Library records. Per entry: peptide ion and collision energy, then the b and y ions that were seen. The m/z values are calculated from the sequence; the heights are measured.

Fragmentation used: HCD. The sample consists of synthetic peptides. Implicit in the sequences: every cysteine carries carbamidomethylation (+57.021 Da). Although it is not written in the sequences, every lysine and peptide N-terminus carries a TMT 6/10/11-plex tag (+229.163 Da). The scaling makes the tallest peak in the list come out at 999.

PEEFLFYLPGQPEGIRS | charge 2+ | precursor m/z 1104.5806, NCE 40
262.151/90 y2
432.257/490 y4
456.266/559 b2
585.308/999 b3
658.352/270 y6
732.377/779 b4
786.410/40 y7
843.432/40 y8
845.461/699 b5
940.485/420 y9
941.473/170 y16^2
992.529/509 b6
1053.569/120 y10
1155.592/280 b7
1216.632/120 y11
1268.676/100 b8
1363.700/100 y12
1476.785/40 y13
1623.853/40 y14

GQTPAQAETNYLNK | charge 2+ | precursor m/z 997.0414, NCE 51
287.192/949 b1
376.276/170 y1
415.250/999 b2
490.319/120 y2
516.298/529 b3
603.403/40 y3
613.351/30 b4
684.388/170 b5
766.466/20 y4
812.446/110 b6
883.484/30 b7
1012.526/10 b8

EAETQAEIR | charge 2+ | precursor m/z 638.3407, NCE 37
175.119/519 y1
288.203/999 y2
359.213/290 b1
417.246/30 y3
430.250/100 b2
488.283/40 y4
559.292/350 b3
616.341/160 y5
660.340/180 b4
717.389/200 y6
788.399/340 b5
846.432/90 y7
859.436/340 b6
917.469/310 y8
988.478/629 b7
1101.562/130 b8

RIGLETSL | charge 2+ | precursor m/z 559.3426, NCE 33
132.102/270 y1
219.134/779 y2
320.182/150 y3
335.234/100 b4^2
386.271/210 b1
399.755/999 b5^2
450.279/539 b6^2
493.795/939 b7^2
499.355/30 b2
556.377/50 b3
669.461/60 b4
798.503/230 b5
899.551/120 b6
986.583/70 b7

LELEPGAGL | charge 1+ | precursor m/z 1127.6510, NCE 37
189.123/40 y2
260.160/10 y3
317.182/20 y4
343.254/280 b1
414.235/130 y5
472.297/999 b2
585.381/410 b3
714.424/390 b4
811.476/20 b5
868.498/40 b6
939.535/20 b7

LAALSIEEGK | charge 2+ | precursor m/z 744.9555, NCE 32
343.254/899 b1
376.276/210 y1
414.291/769 b2
433.297/789 y2
485.328/959 b3
562.340/509 y3
598.413/779 b4
685.445/539 b5
691.382/599 y4
798.529/230 b6
804.466/360 y5
891.498/999 y6
927.571/360 b7
1004.583/470 y7
1056.614/300 b8
1075.620/500 y8
1113.635/80 b9
1146.657/729 y9

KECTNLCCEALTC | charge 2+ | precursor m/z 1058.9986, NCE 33
179.048/130 y1
280.096/130 y2
393.180/20 y3
587.428/40 b1
602.842/110 b6^2
682.857/170 b7^2
716.471/30 b2
762.872/180 b8^2
827.394/889 b9^2
862.912/999 b10^2
876.501/20 b3
919.454/260 b11^2
969.978/90 b12^2
977.549/20 b4
1091.592/70 b5
1204.676/80 b6
1364.707/40 b7
1524.737/10 b8
1653.780/20 b9
1724.817/10 b10

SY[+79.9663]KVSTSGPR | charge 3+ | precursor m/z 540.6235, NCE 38
175.119/839 y1
272.172/290 y2
329.193/320 y3
416.225/290 y4
459.249/140 b3^2
508.783/400 b4^2
517.273/210 y5
530.819/150 y8^2
552.299/300 b5^2
602.823/280 b6^2
604.305/340 y6
646.339/250 b7^2
652.334/200 y9^2
674.849/899 b8^2
703.373/130 y7
723.376/999 b9^2

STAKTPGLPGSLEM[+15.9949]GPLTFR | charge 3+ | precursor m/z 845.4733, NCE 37
175.119/180 y1
317.202/131 b1
322.187/115 y2
418.250/82 b2
423.235/33 y3
423.776/213 b4^2
474.300/540 b5^2
489.287/98 b3
551.337/999 b7^2
607.879/999 b8^2
633.372/82 y5
656.405/49 b9^2
660.834/65 y12^2
684.916/65 b10^2
690.393/213 y6
728.432/197 b11^2
784.974/98 b12^2
837.429/33 y7
849.496/147 b13^2
947.593/131 b5
951.524/33 b15^2
966.471/33 y8
1101.667/65 b7
1214.751/115 b8
1223.609/33 y11
1320.662/65 y12
1587.820/16 y15